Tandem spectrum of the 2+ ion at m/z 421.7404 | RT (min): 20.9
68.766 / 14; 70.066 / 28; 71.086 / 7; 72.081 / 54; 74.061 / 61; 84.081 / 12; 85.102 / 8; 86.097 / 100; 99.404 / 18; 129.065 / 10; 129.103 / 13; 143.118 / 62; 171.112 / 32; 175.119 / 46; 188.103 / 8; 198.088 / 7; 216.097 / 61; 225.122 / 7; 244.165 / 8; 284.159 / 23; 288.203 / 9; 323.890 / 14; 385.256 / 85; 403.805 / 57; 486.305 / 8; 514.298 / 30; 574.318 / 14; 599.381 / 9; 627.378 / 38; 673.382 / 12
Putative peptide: TNIEPLR
P(correct): 99%
Elemental formula: C36H63N11O12 | Calculated mass: 841.4658 Da | Observed mass: 841.466 Da | Residues the ladder does not order: T1-N2
Peak assignments:
68.766 / 14 "none"; 70.066 / 28 "Imm-P"; 71.086 / 7 "none"; 72.081 / 54 "none"; 74.061 / 61 "a1"; 84.081 / 12 "none"; 85.102 / 8 "none"; 86.097 / 100 "Imm-L/I"; 99.404 / 18 "none"; 129.065 / 10 "none"; 129.103 / 13 "none"; 143.118 / 62 "none"; 171.112 / 32 "none"; 175.119 / 46 "y1"; 188.103 / 8 "a2"; 198.088 / 7 "b2-H2O"; 216.097 / 61 "b2"; 225.122 / 7 "none"; 244.165 / 8 "none"; 284.159 / 23 "none"; 288.203 / 9 "y2"; 323.890 / 14 "none"; 385.256 / 85 "y3"; 403.805 / 57 "none"; 486.305 / 8 "none"; 514.298 / 30 "y4"; 574.318 / 14 "none"; 599.381 / 9 "none"; 627.378 / 38 "y5"; 673.382 / 12 "none"

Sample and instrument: The biological source of the sample is Xenopus laevis. The protease here was trypsin. Instrument used: Q Exactive Plus.